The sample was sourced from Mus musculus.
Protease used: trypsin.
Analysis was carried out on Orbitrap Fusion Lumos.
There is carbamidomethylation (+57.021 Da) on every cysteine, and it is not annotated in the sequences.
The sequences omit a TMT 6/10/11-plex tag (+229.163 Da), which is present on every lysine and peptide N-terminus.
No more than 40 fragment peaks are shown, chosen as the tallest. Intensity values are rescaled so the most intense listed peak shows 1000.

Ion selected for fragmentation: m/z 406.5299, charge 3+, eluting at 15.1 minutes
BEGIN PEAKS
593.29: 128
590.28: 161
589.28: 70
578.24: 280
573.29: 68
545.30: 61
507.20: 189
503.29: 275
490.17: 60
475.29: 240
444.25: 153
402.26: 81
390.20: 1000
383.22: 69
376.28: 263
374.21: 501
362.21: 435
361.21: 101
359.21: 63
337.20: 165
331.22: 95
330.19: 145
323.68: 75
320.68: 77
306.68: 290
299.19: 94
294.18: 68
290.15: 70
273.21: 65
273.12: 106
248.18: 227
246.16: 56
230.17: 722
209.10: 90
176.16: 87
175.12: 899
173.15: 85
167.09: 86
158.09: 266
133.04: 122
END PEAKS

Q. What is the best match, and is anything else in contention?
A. CIHAGCDR
Reliability: 0.99

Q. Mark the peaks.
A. {"133.04": "C(cam) immonium", "158.09": "y(1)-NH3", "175.12": "y(1)", "209.10": "int HA", "230.17": "tag ion", "273.12": "y(2)-NH3", "290.15": "y(2)", "320.68": "b(3)^2", "362.21": "a(1)", "390.20": "b(1)", "475.29": "a(2)", "490.17": "y(4)-NH3", "503.29": "b(2)", "507.20": "y(4)", "578.24": "y(5)"}

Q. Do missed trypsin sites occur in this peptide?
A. Missed cleavages: none.

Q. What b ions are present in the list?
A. b1, b2 and b3.